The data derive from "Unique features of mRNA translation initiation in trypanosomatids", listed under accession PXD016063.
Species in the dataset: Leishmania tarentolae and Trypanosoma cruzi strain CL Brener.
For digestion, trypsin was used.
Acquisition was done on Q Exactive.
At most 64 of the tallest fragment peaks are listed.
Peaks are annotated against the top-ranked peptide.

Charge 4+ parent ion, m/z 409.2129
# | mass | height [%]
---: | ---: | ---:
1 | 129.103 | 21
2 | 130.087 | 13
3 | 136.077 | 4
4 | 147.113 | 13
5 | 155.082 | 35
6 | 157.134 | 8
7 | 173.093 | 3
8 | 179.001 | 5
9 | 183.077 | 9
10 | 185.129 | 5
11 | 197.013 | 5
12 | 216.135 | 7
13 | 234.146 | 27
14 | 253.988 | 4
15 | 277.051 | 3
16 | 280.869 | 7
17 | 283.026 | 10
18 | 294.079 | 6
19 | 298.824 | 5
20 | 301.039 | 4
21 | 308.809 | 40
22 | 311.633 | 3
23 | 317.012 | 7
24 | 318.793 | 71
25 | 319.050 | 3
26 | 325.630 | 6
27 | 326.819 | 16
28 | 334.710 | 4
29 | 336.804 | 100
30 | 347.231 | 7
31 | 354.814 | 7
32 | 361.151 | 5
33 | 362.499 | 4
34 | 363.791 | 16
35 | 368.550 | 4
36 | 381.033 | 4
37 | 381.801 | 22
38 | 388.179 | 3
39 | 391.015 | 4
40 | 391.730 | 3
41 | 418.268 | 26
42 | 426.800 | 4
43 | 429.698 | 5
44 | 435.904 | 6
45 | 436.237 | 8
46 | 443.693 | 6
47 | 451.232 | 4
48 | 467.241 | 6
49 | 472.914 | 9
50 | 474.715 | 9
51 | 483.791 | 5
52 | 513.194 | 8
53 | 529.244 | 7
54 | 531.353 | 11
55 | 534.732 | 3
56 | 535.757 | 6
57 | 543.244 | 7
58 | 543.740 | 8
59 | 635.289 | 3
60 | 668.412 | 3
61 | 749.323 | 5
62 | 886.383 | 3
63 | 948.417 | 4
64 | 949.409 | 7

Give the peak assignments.
y1 +K (147.113), y2 +S (234.146), y3 +I (347.231), y4 +A (418.268), y5 +L (531.353), y6 +H (668.412), y6^2 (334.710), y7^2 +N (391.730), y9^2 +AI (483.791), y10^3 +H (368.550), y12^3 +SD (435.904), y1-H2O (129.103), y1-NH3 (130.087), y2-H2O (216.135), b2-NH3 (183.077), b5-H2O (513.194), b6-H2O^2 (325.630), b7-H2O^2 (361.151), b9-H2O (948.417), b9-NH3 (949.409), b9-H2O^2 (474.715), b10-H2O^2 (543.244), b10-NH3^2 (543.740), y12^3 iso1 (436.237)

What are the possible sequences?
QAESDHAINHLAISK, probability 0.99